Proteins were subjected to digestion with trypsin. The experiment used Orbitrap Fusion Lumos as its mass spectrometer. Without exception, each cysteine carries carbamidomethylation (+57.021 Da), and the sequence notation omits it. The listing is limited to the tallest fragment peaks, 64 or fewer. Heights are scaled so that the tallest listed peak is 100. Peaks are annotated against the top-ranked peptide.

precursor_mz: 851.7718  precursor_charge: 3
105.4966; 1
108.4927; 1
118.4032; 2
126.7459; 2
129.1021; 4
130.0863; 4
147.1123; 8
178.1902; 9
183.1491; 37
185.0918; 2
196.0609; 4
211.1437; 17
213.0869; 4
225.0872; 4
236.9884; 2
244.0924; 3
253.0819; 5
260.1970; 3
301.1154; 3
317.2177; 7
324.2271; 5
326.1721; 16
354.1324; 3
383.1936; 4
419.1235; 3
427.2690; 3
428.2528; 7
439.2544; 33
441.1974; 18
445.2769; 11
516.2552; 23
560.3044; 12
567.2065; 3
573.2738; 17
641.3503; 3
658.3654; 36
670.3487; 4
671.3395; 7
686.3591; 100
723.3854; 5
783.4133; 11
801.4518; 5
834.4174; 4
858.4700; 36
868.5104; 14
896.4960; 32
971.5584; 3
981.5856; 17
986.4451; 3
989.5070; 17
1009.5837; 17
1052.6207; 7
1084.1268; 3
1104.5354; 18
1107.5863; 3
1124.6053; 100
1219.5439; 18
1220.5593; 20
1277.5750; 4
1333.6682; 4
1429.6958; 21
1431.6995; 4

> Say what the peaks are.
y1 = 147.1123 | y2 = 260.1970 | y3 = 317.2177 | y4 = 445.2769 | y5 = 560.3044 | y7 = 801.4518 | y8 = 858.4700 | y9 = 989.5070 | y10 = 1104.5354 | y11 = 1219.5439 | y13 = 1429.6958 | b4 = 516.2552 | b5 = 573.2738 | b6 = 686.3591 | b7 = 783.4133 | b8 = 896.4960 | b9 = 1009.5837 | b10 = 1124.6053 | y1-H2O = 129.1021 | y1-NH3 = 130.0863 | y4-H2O = 427.2690 | y4-NH3 = 428.2528 | y6-H2O = 670.3487 | y6-NH3 = 671.3395 | b10-NH3 = 1107.5863 | a6 = 658.3654 | a9 = 981.5856 | int IP-CO = 183.1491 | int PD-CO = 185.0918 | int IP = 211.1437 | int PD = 213.0869 | int QD = 244.0924 | int DQG = 301.1154 | int IPL = 324.2271 | int LDP = 326.1721 | int PDGI = 383.1936 | int DDMG = 419.1235 | int PLLD = 439.2544 | int DPID = 441.1974

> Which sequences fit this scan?
1. RFPDGIPLLDPIDDMGIQDQGLK [near certain, 99%]